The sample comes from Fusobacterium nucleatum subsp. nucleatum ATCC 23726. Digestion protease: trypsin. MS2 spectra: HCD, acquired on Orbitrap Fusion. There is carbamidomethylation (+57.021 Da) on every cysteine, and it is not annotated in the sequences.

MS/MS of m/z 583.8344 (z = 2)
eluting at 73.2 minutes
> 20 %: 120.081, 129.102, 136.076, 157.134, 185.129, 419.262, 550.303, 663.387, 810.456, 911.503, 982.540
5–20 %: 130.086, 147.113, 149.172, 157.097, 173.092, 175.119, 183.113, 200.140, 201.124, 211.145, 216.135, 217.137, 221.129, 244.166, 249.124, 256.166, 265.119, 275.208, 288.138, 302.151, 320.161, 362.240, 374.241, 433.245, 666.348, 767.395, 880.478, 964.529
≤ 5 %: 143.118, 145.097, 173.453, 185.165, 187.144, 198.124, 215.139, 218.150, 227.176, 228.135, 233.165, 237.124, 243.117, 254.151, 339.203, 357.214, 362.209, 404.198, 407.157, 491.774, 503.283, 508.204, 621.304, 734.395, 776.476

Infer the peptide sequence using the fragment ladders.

Precursor neutral mass is 1165.654 Da (m/z 583.8344, charge state 2+).

y ladder, read from the C-terminal end, beginning with water plus a proton (19.018):
y1 147.113: +128.095 = K
y2 275.208: +128.095 = K
y3 362.240: +87.032 = S
y4 419.262: +57.022 = G
y5 550.303: +131.041 = M
y6 663.387: +113.084 = L/I
y7 810.456: +147.069 = F
y8 911.503: +101.047 = T
y9 982.540: +71.037 = A
Remaining mass between the last y ion and MH+: 184.12 = a gap that fits A + L/I (order open)

Series: b; read from: N-terminus; start: a proton (1.007):
b2 185.129: +184.122 = a gap that fits A + L/I (order open)
b3 256.166: +71.037 = A
b4 357.214: +101.048 = T

Combined: [184.122]ATFLMGSKK. These steps give only the mass of each gap. L = Leu or Ile.

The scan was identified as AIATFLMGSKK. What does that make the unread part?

184.122 Da is AI, whose residues add up to 184.121.
Whole peptide: calculated 1165.653 Da, measured 1165.654.

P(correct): 0.99
Explained peaks: a2 157.134 | y9 982.540 | b2 185.129 | y1-18 129.102 | y5 550.303 | y6 663.387 | Imm-F 120.081 | y8 911.503 | y7 810.456 | y4 419.262 | y1 147.113 | int ATF-18 302.151 | y1-17 130.086 | b3 256.166 | y9-18 964.529 | int IATF 433.245 | int TF-28 221.129 | int SK 216.135 | y2 275.208 | int TF 249.124 | int AT 173.092 | y3 362.240 | int ATF 320.161 | b4 357.214 | int MGSK 404.198 | int AT-28 145.097 | b4-18 339.203 | y9^2 491.774 | int TFL 362.209 | int SK-18 198.124
Probably co-isolated: GVMITYENIK, 2+, precursor 584.31. Ions: b2 157.097 | b3 288.138 | y3 374.241 | y4 503.283 | y5 666.348 | y6 767.395 | y7 880.478